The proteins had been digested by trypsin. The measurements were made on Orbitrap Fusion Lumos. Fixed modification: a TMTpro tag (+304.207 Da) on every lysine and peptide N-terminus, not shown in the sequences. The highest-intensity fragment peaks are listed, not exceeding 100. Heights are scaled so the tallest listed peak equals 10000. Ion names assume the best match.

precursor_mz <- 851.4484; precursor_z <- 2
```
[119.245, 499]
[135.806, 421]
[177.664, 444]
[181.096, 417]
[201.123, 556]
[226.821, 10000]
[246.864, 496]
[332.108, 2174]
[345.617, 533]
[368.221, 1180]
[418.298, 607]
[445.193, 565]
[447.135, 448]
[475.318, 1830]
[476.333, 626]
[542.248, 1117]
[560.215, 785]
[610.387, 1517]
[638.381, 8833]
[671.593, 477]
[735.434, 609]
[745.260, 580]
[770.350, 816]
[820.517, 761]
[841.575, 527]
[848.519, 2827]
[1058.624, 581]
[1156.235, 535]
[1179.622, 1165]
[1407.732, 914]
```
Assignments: 638.381 = b3+, 848.519 = b5+, 332.108 = internal TDD, 475.318 = b2+, 610.387 = a3+, 1179.622 = b8+, 542.248 = internal PITDD, 1407.732 = b10+, 735.434 = b4+, 418.298 = b1+, 445.193 = internal ITDD
Leading candidate: LGYPITDDLDIY - very high
Modifications: only the fixed ones
Elemental formula: C73[13C]7H121N13[15N]2O25
Precursor error: -0.7 ppm
Share of listed intensity explained: 52%
Cleavages seen: 7 of 11
Observed mass: 1700.882 Da
Specificity: one end was not made by the enzyme